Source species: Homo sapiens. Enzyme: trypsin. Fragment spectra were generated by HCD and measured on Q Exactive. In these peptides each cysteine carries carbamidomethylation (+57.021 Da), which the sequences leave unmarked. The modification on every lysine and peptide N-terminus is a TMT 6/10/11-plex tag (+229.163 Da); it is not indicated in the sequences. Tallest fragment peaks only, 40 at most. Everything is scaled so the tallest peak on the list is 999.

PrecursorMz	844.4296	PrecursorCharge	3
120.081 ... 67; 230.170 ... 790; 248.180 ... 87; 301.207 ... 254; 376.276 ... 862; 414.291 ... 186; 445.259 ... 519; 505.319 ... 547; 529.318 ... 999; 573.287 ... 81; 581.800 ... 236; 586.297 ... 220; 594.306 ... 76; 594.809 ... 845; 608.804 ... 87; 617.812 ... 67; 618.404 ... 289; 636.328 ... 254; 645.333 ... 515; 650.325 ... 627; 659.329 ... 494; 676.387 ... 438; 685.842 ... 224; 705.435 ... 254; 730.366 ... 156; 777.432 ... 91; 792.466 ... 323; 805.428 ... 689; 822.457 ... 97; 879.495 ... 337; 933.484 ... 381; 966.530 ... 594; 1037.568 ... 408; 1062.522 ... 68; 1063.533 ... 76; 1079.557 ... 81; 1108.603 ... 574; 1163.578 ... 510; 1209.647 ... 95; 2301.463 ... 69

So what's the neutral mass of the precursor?
Applying (m/z − 1.00728) × 3 yields 2530.267 Da.

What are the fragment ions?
[(376.276, "y1+"), (505.319, "y2+"), (618.404, "y3+"), (705.435, "y4+"), (792.466, "y5+"), (879.495, "y6+"), (966.530, "y7+"), (1037.568, "y8+"), (301.207, "b1+"), (414.291, "b2+"), (529.318, "b3+"), (676.387, "b4+"), (805.428, "b5+"), (933.484, "b6+"), (1062.522, "b7+"), (777.432, "a5+"), (120.081, "Imm-F"), (230.170, "tag ion"), (1063.533, "b7+ isotope")]

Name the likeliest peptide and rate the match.
1. ALDFEQEMAMVASSSSLEK | very high